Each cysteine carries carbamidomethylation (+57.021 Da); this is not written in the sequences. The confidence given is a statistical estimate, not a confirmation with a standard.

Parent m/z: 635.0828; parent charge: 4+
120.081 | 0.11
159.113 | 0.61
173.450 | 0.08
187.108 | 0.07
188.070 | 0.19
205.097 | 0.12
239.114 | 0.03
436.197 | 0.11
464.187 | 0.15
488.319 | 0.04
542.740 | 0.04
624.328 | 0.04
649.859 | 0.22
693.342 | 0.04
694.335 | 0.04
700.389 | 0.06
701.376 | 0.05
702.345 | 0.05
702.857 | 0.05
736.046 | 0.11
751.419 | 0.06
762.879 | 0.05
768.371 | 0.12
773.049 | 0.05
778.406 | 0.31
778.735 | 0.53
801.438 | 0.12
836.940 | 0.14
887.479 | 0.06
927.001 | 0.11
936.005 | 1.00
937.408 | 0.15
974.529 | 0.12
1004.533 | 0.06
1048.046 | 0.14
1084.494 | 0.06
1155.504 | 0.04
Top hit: SVQQSHPTATTTPARPYPELISR, 99%
Mods: none; Elemental formula: C110H177N33O36; Error: -0.5 ppm; Source protein: Latent-transforming growth factor beta-binding protein 3 (LTBP3, Q9NS15); Location: 523-545; Observed mass: 2536.302 Da
What each peak is: a2 (159.113), b2 (187.108), y4 (488.319), y11²⁺ (649.859), y12²⁺ (700.389), y14²⁺ (801.438), y16²⁺ (887.479), y17-H2O²⁺ (927.001), y17²⁺ (936.005), y8 (974.529), y18²⁺ (1004.533), y19²⁺ (1048.046)

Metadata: In terms of species, the sample is from Homo sapiens. The sample: strain: HepG2; material: cell lysate; extract: anti-Flag pull-down; time: 24 h after adenovirus. The proteins underwent trypsin digestion. Instrument: Orbitrap Fusion; fragmentation: HCD.